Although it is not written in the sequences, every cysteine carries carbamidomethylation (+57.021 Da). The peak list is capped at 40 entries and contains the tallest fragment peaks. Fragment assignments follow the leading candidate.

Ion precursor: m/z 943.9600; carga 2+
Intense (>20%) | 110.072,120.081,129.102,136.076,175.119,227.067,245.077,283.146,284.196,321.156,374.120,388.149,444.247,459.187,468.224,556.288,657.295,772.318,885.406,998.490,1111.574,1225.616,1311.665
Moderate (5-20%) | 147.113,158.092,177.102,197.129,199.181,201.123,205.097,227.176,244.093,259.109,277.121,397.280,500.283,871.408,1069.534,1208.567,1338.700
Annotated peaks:
110.072 → imm(H)
120.081 → imm(F)
158.092 → y1-NH3
175.119 → y1
177.102 → a2
199.181 → int(II-CO)
205.097 → b2
227.067 → int(DE-H2O)
227.176 → int(II)
244.093 → int(DQ)
245.077 → int(DE)
556.288 → y9++
657.295 → y5
772.318 → y6
885.406 → y7
998.490 → y8
1111.574 → y9
1225.616 → y10
1338.700 → y11
Call: GFDQTINIILDESHER, fairly high, 90%
Intensity explained: 53%; Residues whose order the peaks leave open: G1-F2, D3-T5, E12-E15

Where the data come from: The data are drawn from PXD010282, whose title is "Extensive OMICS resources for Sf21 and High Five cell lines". The study covers Spodoptera frugiperda and Trichoplusia ni. Recorded for this sample: strain: Sf21; material: cells; extract: tryptic peptides, high pH reversed-phase prefractionated; method: MaxQuant Andromeda peak list, HCD FTMS. The protease here was trypsin. Fragment m/z values are singly charged equivalents where a charge could be assigned, and as recorded otherwise.